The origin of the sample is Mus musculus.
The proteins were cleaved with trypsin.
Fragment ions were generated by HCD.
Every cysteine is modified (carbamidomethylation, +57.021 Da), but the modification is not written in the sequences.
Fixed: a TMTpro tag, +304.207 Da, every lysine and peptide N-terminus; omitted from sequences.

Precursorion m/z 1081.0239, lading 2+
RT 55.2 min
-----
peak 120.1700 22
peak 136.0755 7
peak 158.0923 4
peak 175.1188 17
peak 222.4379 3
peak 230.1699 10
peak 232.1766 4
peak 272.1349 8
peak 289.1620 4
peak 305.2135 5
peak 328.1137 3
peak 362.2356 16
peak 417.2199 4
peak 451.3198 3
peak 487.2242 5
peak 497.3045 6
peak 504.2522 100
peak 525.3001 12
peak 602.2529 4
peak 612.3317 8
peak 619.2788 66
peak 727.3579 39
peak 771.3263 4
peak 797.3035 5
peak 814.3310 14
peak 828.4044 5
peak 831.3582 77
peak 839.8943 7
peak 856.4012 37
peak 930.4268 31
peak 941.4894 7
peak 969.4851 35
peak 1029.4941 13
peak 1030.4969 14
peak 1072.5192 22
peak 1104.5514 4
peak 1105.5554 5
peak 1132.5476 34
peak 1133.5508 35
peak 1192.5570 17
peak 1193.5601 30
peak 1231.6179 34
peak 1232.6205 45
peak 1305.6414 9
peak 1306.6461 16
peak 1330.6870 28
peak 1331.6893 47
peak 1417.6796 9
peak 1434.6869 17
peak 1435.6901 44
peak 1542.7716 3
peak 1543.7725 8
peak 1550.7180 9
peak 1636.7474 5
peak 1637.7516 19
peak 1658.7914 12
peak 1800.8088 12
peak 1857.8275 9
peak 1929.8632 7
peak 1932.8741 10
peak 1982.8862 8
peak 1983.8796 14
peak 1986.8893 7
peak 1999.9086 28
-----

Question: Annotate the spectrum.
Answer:
mz,ion
175.1188,y1
289.1620,y2
417.2199,y3
504.2522,y4
619.2788,y5
831.3582,y7
930.4268,y8
1029.4941,y9
1192.5570,y10
1305.6414,y11
1434.6869,y12
1636.7474,y14
362.2356,b1
525.3001,b2
612.3317,b3
727.3579,b4
856.4012,b5
969.4851,b6
1132.5476,b7
1231.6179,b8
1330.6870,b9
1542.7716,b11
158.0923,y1-NH3
272.1349,y2-NH3
487.2242,y4-NH3
602.2529,y5-NH3
814.3310,y7-NH3
497.3045,a2
828.4044,a5
941.4894,a6
1104.5514,a7
328.1137,internal PDD
136.0755,immonium Y
305.2135,tag ion
1030.4969,y9 13C
1105.5554,a7 13C
1133.5508,b7 13C
1232.6205,b8 13C

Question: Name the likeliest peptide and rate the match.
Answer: {"GYSDEIYVVPDDSQNR": "99%"}

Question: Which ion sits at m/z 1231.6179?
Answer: m/z: 1231.6179 | Ion: b8 | Description: the first 8 residues (GYSDEIYV), charge 1+

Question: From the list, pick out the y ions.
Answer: y1, y2, y3, y4, y5, y7, y8, y9, y10, y11, y12 and y14.